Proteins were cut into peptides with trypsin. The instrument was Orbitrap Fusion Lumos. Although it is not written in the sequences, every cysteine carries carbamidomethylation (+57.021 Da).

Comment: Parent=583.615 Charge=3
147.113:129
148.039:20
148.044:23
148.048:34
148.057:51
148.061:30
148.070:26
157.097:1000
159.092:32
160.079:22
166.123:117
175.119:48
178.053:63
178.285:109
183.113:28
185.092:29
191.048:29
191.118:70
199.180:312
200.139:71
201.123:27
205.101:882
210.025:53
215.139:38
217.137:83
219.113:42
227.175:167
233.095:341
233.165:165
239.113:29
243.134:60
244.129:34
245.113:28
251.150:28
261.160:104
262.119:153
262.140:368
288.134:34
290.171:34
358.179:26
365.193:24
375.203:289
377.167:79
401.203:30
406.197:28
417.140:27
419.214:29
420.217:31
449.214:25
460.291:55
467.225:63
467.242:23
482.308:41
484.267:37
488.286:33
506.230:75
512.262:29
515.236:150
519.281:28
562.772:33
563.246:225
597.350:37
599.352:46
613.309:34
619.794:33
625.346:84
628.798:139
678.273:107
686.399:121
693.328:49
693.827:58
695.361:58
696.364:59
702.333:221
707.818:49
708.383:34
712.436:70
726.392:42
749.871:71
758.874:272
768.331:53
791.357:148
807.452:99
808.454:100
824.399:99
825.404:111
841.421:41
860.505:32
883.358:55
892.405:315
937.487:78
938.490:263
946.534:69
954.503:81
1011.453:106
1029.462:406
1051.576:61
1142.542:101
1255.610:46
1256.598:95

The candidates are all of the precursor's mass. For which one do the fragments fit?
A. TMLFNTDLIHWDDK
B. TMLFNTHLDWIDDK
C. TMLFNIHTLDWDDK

C (TMLFNIHTLDWDDK).

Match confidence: near certain, 99%
Annotation:
- 205.101: a2
- 1029.462: y8
- 262.140: y2
- 233.095: b2
- 892.405: y7
- 375.203: internal LFN
- 758.874: y12(2+)
- 563.246: y4
- 702.333: y11(2+)
- 233.165: internal LF-28
- 262.119: internal FN
- 515.236: y8(2+)
- 791.357: y6
- 628.798: y10(2+)
- 147.113: y1
- 678.273: y5
- 1011.453: y8-18
- 261.160: internal LF
- 1142.542: y9
- 824.399: y13(2+)
- 1256.598: y10
- 377.167: y3
- 506.230: y8-18(2+)
- 749.871: y12-18(2+)
- 467.225: internal HTLD
- 693.827: y11-18(2+) 13C
- 693.328: y11-18(2+)
- 215.139: internal TL
- 244.129: y2-18
- 488.286: internal LFNI
- 619.794: y10-18(2+)
- 562.772: y9-18(2+)
- 159.092: immonium W
- 420.217: b7-18(2+)
- 239.113: internal HT
- 512.262: internal FNIH
- 251.150: internal IH
- 245.113: y2-17
- 417.140: internal DWD
- 365.193: internal NIH